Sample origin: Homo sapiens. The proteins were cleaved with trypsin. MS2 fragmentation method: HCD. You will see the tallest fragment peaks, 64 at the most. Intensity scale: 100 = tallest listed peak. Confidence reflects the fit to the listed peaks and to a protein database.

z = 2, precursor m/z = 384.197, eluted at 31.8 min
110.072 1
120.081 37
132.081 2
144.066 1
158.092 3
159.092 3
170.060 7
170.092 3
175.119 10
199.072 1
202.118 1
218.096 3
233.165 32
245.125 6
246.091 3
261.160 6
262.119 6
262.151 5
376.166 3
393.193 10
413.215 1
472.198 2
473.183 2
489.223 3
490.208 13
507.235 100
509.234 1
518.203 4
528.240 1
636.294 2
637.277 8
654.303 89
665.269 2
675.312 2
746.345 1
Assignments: 120.081 is imm. F; 158.092 is y1-NH3; 175.119 is y1; 218.096 is int NM-CO; 233.165 is a2; 245.125 is y2-NH3; 246.091 is int NM; 261.160 is b2; 262.119 is int FN; 262.151 is y2; 376.166 is y3-NH3; 393.193 is y3; 489.223 is y4-H2O; 490.208 is y4-NH3; 507.235 is y4; 636.294 is y5-H2O; 637.277 is y5-NH3; 654.303 is y5
Proposed peptide: IFNMSR
Confidence: very strong
Chemical formula: C33H54N10O9S; Matched intensity: 91%; From protein: Heparan sulfate glucosamine 3-O-sulfotransferase 2 (HS3ST2, Q9Y278); Residues: 191-196